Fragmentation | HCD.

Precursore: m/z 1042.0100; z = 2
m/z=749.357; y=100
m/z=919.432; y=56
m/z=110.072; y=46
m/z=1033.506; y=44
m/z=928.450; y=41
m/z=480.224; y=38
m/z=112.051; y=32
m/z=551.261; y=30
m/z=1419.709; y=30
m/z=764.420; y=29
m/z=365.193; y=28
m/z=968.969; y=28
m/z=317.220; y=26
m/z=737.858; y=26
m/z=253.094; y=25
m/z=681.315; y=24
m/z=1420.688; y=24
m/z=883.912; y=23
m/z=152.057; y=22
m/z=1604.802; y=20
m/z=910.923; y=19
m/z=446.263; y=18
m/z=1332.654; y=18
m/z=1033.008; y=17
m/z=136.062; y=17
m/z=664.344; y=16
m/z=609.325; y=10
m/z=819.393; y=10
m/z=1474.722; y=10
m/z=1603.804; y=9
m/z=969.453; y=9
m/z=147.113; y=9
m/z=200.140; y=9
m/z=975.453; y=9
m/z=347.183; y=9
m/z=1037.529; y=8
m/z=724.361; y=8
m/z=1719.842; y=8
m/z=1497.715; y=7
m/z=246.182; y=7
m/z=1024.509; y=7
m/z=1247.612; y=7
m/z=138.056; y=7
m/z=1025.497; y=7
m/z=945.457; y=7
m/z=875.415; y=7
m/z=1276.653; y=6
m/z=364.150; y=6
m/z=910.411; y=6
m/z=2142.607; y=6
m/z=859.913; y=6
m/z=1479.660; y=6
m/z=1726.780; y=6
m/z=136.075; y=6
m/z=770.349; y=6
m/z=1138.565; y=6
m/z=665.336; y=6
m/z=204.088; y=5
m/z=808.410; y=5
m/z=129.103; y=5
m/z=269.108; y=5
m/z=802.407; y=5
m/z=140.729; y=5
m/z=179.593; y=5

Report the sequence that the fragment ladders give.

For precursor m/z 1042.0100 and charge 2+: neutral mass 2082.005 Da.

y ladder from the C-terminus, baseline water + proton = 19.018:
y1 147.113: +128.095 = K
y2 246.182: +99.069 = V
y3 317.220: +71.038 = A
y4 446.263: +129.043 = E
y5 609.325: +163.062 = Y
y 1037.529: +428.204 = unidentified residues
y 1138.565: +101.036 = T
y 1332.654: +194.089 = tentatively G + H, or P + P, order unknown
y 1603.804: +271.150 = unidentified residues
The last y ion falls 479.21 short of MH+, which corresponds to unidentified residues

The b ladder begins at 1.007 (a proton) and is read from the N-terminus:
b 365.193: +364.186 = unidentified residues
b 480.224: +115.031 = D
b 551.261: +71.037 = A
b 664.344: +113.083 = L/I
b 808.410: +144.066 = tentatively G + S, order unknown
b 945.457: +137.047 = H
b 1474.722: +529.265 = unidentified residues

b 664.344 plus y 1332.654 differs from the neutral mass plus two protons by 87.02 = S
b 808.410 plus y 1332.654 differs from the neutral mass plus two protons by 57.04 = G

These steps get as far as (364.186 Da)DALSGHT(428.204 Da)YEAVK, leaving the gaps open. Each L may be isoleucine.

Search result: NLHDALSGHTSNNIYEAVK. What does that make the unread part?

NLH accounts for the 364.186 gap (calc. 364.186).
SNNI accounts for the 428.204 gap (calc. 428.202).
Whole peptide: calculated 2082.013 Da, measured 2082.005.

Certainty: 99%
Peak annotations: 147.113 = y1, 246.182 = y2, 317.220 = y3, 446.263 = y4, 609.325 = y5, 1037.529 = y9, 1138.565 = y10, 1332.654 = y12, 1419.709 = y13, 1603.804 = y15, 802.407 = y15++, 859.913 = y16++, 928.450 = y17++, 365.193 = b3, 480.224 = b4, 551.261 = b5, 664.344 = b6, 808.410 = b8, 945.457 = b9, 681.315 = b13++, 1474.722 = b14, 737.858 = b14++, 819.393 = b15++, 883.912 = b16++, 919.432 = b17++, 968.969 = b18++, 129.103 = y1-H2O, 347.183 = b3-H2O, 910.411 = b17-H2O++, 910.923 = b17-NH3++, 200.140 = a2, 1033.008 = precursor-H2O++, 1033.506 = precursor-NH3++, 253.094 = int. HD, 364.150 = int. YEA, 110.072 = imm(H), 136.075 = imm(Y)